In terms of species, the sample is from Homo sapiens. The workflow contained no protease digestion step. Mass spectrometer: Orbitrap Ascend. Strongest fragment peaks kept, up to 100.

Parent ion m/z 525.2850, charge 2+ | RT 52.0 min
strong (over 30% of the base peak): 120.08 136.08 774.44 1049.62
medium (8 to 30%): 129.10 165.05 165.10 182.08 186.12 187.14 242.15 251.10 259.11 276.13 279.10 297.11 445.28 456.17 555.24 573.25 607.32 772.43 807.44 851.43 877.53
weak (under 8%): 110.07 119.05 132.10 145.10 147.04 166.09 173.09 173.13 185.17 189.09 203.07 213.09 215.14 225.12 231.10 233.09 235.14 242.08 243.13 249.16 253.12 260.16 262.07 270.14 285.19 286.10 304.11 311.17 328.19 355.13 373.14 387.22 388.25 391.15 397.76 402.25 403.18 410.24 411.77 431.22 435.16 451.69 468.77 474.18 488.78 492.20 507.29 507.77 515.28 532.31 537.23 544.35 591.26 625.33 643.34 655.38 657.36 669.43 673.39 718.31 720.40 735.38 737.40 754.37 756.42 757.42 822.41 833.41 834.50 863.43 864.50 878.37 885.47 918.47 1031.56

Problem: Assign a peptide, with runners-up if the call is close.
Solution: FQTEVGKQL, probability 99%

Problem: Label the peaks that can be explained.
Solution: 132.10 [y1 +L] | 260.16 [y2 +Q] | 388.25 [y3 +K] | 445.28 [y4 +G] | 544.35 [y5 +V] | 673.39 [y6 +E] | 774.44 [y7 +T] | 276.13 [b2 +FQ] | 918.47 [b8] | 242.15 [y2-18] | 243.13 [y2-17] | 655.38 [y6-18] | 328.19 [y6-18^2] | 756.42 [y7-18] | 757.42 [y7-17] | 885.47 [y8-17] | 259.11 [b2-17] | 285.19 [int(VGK)] | 120.08 [Imm-F]

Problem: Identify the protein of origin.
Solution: Integrin beta-2 (ITGB2, P05107), residues 217 to 225.

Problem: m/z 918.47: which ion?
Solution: m/z 918.47 is labelled b8, which refers to the first 8 residues (FQTEVGKQ), charge 1+.

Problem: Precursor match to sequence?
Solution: m/z calculated: 525.2849. Resulting error: +0.1 ppm.